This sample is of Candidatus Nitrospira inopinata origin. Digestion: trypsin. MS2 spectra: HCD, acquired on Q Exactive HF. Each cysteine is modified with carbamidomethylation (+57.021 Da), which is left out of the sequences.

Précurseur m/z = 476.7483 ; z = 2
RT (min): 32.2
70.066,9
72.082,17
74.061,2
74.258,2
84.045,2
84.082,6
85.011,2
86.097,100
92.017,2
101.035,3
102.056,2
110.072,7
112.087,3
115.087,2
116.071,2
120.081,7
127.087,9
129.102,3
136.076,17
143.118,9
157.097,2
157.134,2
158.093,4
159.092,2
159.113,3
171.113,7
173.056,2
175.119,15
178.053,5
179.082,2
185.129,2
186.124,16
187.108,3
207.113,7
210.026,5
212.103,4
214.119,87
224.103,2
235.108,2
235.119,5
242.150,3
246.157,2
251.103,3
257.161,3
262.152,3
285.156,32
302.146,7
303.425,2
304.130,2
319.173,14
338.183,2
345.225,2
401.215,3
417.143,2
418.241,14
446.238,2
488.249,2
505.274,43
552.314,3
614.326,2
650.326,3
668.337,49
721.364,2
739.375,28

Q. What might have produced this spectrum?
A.
1. (carb)-GLAYSVGSR - 85%

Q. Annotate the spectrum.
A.
ion	m/z
y1	175.119
y2	262.152
y3	319.173
y4	418.241
y5	505.274
y6	668.337
y7	739.375
b1	101.035
b2	214.119
b3	285.156
y1-NH3	158.093
y3-NH3	302.146
y4-NH3	401.215
y5-NH3	488.249
y6-H2O	650.326
y7-H2O	721.364
a2	186.124
a3	257.161
int. VG-CO	129.102
int. VG	157.097
int. LA-CO	157.134
int. SV-CO	159.113
int. LA	185.129
int. SV	187.108
int. AY-CO	207.113
int. AY	235.108
int. YS	251.103
V immonium	72.082
L/I immonium	86.097
R-NH3 immonium	112.087
Y immonium	136.076

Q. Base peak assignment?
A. At m/z 86.097: L/I immonium, corresponding to the immonium ion of leucine or isoleucine.